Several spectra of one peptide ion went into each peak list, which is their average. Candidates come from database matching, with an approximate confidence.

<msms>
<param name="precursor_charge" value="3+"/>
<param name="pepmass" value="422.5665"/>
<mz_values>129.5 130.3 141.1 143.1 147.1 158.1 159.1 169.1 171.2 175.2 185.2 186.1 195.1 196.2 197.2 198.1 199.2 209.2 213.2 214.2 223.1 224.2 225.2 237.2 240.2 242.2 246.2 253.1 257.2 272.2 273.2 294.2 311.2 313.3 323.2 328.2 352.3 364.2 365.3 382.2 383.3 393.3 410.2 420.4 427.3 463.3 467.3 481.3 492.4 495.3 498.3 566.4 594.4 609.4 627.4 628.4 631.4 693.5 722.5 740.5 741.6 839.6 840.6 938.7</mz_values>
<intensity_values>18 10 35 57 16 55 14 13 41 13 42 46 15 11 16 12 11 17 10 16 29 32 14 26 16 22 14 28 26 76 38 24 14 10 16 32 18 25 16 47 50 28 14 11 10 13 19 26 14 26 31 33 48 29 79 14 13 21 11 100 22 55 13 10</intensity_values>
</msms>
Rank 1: NAAAVVLEDHVK, probability 0.99
Chemical formula: C55H92N16O18 | Calculated monoisotopic mass: 1264.6776 Da | Explained intensity: 42% | Cleavages seen: 10 of 11 | Residues the ladder does not order: N1-A2
Ion assignments: 147.1 -> y1; 158.1 -> a2; 169.1 -> b2-NH3; 186.1 -> b2; 240.2 -> b3-NH3; 246.2 -> y2; 257.2 -> b3; 311.2 -> b4-NH3 or b7-H2O²⁺; 328.2 -> b4; 383.3 -> y3; 410.2 -> b5-NH3; 420.4 -> y7²⁺; 427.3 -> b5; 481.3 -> y4-NH3; 498.3 -> y4; 609.4 -> y5-H2O; 627.4 -> y5; 628.4 -> y5 iso1; 722.5 -> y6-H2O; 740.5 -> y6; 741.6 -> y6 iso1; 839.6 -> y7; 840.6 -> y7 iso1; 938.7 -> y8

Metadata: Source species: Zea mays. How were the ions fragmented? By HCD. MS2 resolution: low (0.5 m/z tolerance).